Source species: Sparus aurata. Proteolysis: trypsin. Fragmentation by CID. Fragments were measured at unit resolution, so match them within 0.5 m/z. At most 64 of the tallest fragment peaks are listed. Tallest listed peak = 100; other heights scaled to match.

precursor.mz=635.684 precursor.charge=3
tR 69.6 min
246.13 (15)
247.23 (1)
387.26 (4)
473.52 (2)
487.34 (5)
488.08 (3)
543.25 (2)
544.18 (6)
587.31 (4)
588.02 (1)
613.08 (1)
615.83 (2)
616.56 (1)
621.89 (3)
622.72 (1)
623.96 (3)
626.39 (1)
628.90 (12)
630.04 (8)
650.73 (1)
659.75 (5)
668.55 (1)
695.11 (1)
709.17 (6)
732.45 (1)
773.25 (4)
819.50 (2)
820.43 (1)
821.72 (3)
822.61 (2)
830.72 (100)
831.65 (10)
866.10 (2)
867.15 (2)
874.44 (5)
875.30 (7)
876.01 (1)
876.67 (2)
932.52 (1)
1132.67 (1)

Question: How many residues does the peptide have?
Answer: Length: 14 residues.

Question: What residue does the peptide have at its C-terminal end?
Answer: It is arginine (R).

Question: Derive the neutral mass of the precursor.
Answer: 1904.030 Da [(m/z − 1.00728) × 3].

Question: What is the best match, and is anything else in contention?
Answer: {"(+229.16)-K(+229.16)GEAELSSGVQDAR": 0.99}

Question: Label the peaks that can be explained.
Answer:
y2	246.13
b3(2+)	387.26
b5(2+)	487.34
b8-H2O(2+)	621.89
b10(2+)	709.17
y8	819.50
y8+i	820.43
b12(2+)	830.72
b13(2+)	866.10